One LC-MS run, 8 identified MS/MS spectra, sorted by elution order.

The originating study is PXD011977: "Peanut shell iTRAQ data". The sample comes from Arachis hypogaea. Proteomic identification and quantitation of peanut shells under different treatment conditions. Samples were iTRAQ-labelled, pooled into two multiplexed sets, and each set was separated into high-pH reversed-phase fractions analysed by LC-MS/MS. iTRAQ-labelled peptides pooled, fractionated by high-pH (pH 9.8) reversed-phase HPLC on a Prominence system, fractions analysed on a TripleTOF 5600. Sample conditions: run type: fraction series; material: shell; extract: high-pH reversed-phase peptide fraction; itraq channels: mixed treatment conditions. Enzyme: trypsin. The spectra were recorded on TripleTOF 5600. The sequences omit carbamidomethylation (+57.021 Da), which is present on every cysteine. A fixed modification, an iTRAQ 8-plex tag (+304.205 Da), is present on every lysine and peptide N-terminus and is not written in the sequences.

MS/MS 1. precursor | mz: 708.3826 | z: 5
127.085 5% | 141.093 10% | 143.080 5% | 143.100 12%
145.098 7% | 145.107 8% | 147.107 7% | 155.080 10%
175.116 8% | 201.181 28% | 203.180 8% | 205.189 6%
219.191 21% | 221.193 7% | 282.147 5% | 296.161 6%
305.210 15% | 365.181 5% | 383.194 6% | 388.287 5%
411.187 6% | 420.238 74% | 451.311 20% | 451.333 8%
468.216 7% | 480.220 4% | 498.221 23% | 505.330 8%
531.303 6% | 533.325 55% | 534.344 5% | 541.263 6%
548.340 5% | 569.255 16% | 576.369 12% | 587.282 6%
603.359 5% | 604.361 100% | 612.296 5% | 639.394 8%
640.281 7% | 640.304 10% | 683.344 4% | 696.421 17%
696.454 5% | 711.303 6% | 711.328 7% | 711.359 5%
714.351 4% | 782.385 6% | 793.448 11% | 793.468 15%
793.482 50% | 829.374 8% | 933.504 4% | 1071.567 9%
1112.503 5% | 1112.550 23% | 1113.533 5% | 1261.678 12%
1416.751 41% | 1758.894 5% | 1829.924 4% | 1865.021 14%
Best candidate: DLAPPSEGFVDKPPTSDAAAAVPGSTK
ID confidence: 90%
Molecular formula: C136[13C]21H253N38[15N]3O50 | Calculated monoisotopic mass: 3536.9131 Da | Explained intensity: 48%
Fragment assignments: 604.361 -> b3+, 420.238 -> b1+, 533.325 -> b2+, 498.221 -> int PPTSD, 451.311 -> y1+, 696.421 -> y4+, 569.255 -> int PPTSDA, 793.468 -> y5+, 305.210 -> cleaved tag, 1865.021 -> b12+, 576.369 -> a3+, 1071.567 -> b8+, 505.330 -> a2+, 639.394 -> y3+, 296.161 -> int PPT, 383.194 -> int PPTS, 411.187 -> int PPSE

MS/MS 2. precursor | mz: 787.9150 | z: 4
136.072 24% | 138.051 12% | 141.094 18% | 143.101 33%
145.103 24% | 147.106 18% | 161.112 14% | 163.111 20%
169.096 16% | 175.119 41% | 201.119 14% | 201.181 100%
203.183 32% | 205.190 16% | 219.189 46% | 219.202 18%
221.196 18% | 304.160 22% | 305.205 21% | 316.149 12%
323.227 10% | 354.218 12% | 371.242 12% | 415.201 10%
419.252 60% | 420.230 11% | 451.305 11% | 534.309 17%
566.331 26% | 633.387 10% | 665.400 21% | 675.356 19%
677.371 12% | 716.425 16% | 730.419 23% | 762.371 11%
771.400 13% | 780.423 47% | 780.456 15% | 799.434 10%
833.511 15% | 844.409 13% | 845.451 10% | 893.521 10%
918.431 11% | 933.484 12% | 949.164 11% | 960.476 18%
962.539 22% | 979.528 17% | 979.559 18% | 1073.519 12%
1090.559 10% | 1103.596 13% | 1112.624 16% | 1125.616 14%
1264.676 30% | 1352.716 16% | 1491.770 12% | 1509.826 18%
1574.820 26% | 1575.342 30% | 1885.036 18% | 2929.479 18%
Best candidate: NFVDISKEDLDLGDKNEER
ID confidence: 99%
Molecular formula: C115[13C]21H222N35[15N]3O46 | Calculated monoisotopic mass: 3147.6816 Da | Explained intensity: 26%
Fragment assignments: 419.252 -> b1+, 780.423 -> b4+, 175.119 -> y1+, 1264.676 -> y8+, 566.331 -> b2+, 962.539 -> b6-H2O+, 304.160 -> y2+, 665.400 -> b3+, 979.559 -> y5+, 1885.036 -> b11+, 949.164 -> b17+++, 893.521 -> b5+, 415.201 -> y3-H2O+

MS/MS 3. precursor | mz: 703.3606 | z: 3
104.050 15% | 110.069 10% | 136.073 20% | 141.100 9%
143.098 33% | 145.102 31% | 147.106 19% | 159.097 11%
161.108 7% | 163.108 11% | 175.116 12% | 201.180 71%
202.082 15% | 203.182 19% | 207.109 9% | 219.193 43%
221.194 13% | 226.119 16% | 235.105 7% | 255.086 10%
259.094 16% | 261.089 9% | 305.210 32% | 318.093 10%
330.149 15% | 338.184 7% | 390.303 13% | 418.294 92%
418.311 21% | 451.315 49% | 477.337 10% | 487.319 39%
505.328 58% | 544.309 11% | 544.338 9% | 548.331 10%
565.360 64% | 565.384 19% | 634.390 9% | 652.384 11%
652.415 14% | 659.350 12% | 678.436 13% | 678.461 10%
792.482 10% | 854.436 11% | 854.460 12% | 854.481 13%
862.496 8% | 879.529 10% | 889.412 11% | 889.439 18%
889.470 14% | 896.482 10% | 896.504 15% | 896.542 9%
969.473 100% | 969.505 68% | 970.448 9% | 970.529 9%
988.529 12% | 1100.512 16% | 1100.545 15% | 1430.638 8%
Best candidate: LSFSDDMESNLNK
ID confidence: 99%
Molecular formula: C76[13C]14H146N22[15N]2O31S | Calculated monoisotopic mass: 2107.0717 Da | Explained intensity: 47%
Fragment assignments: 969.473 -> b6+, 418.294 -> b1+, 565.360 -> y2+, 505.328 -> b2+, 451.315 -> y1+, 487.319 -> b2-H2O+, 305.210 -> cleaved tag, 1100.512 -> b7+, 104.050 -> immonium M, 202.082 -> int SN, 678.436 -> y3+, 390.303 -> a1+, 854.460 -> b5+, 652.384 -> b3+, 318.093 -> int SDD, 792.482 -> y4+, 477.337 -> a2+, 548.331 -> y2-NH3+, 879.529 -> y5+, 634.390 -> b3-H2O+, 261.089 -> int ME, 1430.638 -> b10+, 862.496 -> y5-NH3+, 235.105 -> int SF

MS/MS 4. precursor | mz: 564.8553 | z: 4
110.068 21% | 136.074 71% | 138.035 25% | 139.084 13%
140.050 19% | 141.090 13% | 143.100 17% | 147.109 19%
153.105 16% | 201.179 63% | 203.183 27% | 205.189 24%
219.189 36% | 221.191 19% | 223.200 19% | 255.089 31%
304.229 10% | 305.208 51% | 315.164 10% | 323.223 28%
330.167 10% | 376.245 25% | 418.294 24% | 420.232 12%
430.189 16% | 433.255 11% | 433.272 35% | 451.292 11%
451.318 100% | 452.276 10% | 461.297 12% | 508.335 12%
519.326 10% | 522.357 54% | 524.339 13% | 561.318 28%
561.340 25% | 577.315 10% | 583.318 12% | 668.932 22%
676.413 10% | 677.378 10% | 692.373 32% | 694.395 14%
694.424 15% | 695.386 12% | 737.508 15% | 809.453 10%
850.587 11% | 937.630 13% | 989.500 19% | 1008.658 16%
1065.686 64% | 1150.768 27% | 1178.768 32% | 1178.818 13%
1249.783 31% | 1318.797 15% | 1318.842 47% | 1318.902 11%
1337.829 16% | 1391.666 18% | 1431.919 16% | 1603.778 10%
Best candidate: KLSAGIASILENK
ID confidence: 99%
Molecular formula: C80[13C]21H178N25[15N]3O28 | Calculated monoisotopic mass: 2255.3981 Da | Explained intensity: 29%
Fragment assignments: 451.318 -> y1+, 1065.686 -> b5+, 1318.842 -> b8-H2O+, 1178.768 -> b6+, 1150.768 -> a6+, 668.932 -> b8++, 1431.919 -> b9-H2O+, 1008.658 -> b4+, 737.508 -> b1+, 694.395 -> y3+, 937.630 -> b3+, 524.339 -> b5-H2O++, 695.386 -> y11-NH3++, 850.587 -> b2+, 452.276 -> y5-NH3++, 677.378 -> y3-NH3+

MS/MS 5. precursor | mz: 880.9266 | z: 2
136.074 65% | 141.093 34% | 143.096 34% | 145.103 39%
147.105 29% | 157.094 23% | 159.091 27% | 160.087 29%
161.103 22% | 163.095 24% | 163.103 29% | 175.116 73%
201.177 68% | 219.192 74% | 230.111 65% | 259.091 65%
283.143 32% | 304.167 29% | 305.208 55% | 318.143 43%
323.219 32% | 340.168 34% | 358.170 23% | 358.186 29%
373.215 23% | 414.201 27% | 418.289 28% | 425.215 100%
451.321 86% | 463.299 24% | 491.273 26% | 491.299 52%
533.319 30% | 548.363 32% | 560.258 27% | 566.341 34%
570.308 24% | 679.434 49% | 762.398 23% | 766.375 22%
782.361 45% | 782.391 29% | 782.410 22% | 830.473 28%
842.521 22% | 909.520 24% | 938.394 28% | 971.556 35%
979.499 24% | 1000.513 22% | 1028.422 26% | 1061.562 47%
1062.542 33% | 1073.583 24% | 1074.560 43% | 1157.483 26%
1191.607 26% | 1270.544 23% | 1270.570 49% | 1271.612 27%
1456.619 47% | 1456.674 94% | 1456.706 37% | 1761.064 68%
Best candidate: WLEMDIEDSYR
ID confidence: 99%
Molecular formula: C71[13C]7H117N18[15N]O25S | Calculated monoisotopic mass: 1759.8394 Da | Explained intensity: 23%
Fragment assignments: 425.215 -> y3+, 175.116 -> y1+, 136.074 -> immonium Y, 491.299 -> b1+, 1270.570 -> y10+, 782.361 -> y6+, 1074.560 -> b6-H2O+, 159.091 -> immonium W, 1157.483 -> y9+, 1028.422 -> y8+, 463.299 -> a1+, 979.499 -> b5+

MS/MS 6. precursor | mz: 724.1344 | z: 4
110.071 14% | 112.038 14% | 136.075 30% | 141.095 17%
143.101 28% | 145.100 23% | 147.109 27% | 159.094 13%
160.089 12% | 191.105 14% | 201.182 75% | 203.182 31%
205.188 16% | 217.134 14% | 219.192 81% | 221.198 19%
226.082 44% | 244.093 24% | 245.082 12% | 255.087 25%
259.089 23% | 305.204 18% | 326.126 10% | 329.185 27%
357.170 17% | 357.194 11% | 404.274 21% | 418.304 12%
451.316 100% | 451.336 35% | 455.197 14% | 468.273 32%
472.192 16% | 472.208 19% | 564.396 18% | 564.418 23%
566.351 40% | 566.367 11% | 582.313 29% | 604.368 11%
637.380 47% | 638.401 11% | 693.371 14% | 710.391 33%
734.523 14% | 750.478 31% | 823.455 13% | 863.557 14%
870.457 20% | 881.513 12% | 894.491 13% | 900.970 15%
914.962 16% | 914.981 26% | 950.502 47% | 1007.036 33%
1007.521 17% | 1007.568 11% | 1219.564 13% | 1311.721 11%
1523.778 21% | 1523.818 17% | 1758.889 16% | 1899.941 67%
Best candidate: YNAGIAFNRPDFSAALMLADK
ID confidence: 99%
Molecular formula: C117[13C]14H205N33[15N]2O36S | Calculated monoisotopic mass: 2892.5418 Da | Explained intensity: 38% | From protein: Mitochondrial outer membrane protein porin (Ahy_A01g001510, A0A445ENH5)
Fragment assignments: 451.316 -> y1+, 1899.941 -> b15+, 637.380 -> y3+, 950.502 -> b15++, 566.351 -> y2+, 1007.036 -> b16++, 710.391 -> b4+, 468.273 -> b1+, 750.478 -> y4+, 136.075 -> immonium Y, 582.313 -> b2+, 1523.778 -> b11+, 870.457 -> b13-H2O++, 914.962 -> b14++, 823.455 -> b5+, 894.491 -> b6+, 881.513 -> y5+, 1311.721 -> b9+

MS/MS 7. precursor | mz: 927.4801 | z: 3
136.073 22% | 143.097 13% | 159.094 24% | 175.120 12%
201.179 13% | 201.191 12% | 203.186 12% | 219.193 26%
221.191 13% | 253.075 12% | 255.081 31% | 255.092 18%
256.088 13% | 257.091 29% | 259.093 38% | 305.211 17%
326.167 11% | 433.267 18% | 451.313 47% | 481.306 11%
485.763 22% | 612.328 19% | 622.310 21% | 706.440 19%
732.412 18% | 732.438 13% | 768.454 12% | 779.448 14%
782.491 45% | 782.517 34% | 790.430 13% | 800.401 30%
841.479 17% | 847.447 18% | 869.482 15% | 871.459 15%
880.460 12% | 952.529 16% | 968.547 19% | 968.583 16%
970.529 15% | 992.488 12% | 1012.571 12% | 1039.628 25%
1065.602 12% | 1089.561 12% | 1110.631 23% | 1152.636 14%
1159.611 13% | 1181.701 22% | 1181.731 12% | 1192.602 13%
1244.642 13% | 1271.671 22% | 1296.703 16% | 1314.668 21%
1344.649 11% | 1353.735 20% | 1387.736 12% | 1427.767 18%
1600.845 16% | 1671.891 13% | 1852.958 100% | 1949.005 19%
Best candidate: QIEGHTICALGDAAAWPVQGLIR
ID confidence: 99%
Molecular formula: C116[13C]7H198N35[15N]O35S | Calculated monoisotopic mass: 2779.4746 Da | Explained intensity: 31% | From protein: NADH dehydrogenase [ubiquinone] flavoprotein 1, mitochondrial (DS421_19g659390, A0A6B9VDM5)
Fragment assignments: 782.491 -> y7+, 800.401 -> b12++, 159.094 -> immonium W, 1110.631 -> y10+, 485.763 -> b6++, 1181.701 -> y11+, 1314.668 -> b9+, 1353.735 -> y13+, 433.267 -> b1+, 1427.767 -> b10+, 732.412 -> b4+, 952.529 -> b6-H2O+, 968.583 -> y8+, 1296.703 -> y12+, 871.459 -> b14++, 869.482 -> b5+, 970.529 -> b6+, 1065.602 -> b7-H2O+, 1089.561 -> b18-NH3++, 175.120 -> y1+

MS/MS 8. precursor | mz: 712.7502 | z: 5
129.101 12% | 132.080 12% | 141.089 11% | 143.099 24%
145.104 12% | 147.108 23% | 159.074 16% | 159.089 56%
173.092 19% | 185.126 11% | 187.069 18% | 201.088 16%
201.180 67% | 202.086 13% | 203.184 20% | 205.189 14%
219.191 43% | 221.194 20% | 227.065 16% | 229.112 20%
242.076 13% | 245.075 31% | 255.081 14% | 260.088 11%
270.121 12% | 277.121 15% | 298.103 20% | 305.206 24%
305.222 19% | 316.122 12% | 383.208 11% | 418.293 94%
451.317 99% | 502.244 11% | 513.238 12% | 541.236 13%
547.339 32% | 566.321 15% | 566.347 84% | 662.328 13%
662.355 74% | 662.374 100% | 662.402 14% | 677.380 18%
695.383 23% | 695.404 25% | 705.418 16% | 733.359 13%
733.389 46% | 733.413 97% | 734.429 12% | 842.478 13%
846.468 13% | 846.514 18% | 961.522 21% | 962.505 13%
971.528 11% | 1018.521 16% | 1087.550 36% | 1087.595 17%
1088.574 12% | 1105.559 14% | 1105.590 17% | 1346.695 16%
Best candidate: IEDAIDGSIQWLDSNQLAEADEFEDK
ID confidence: 90%
Molecular formula: C141[13C]14H239N37[15N]2O56 | Calculated monoisotopic mass: 3558.7463 Da | Explained intensity: 50% | From protein: Heat shock cognate 70 kDa protein (Ahy_A04g017192, A0A445DA84)
Fragment assignments: 662.374 -> b3+, 451.317 -> y1+, 733.413 -> b4+, 418.293 -> b1+, 566.347 -> y2+, 159.089 -> immonium W, 1087.550 -> b8-H2O+, 547.339 -> b2+, 245.075 -> int ED, 695.383 -> y3+, 961.522 -> b6+, 173.092 -> int AE-CO, 187.069 -> int DA, 677.380 -> y3-H2O+, 201.088 -> int AE, 1018.521 -> b7+, 227.065 -> int ED-H2O, 1346.695 -> b10+, 1105.559 -> b8+, 242.076 -> int DGS-H2O, 260.088 -> int DGS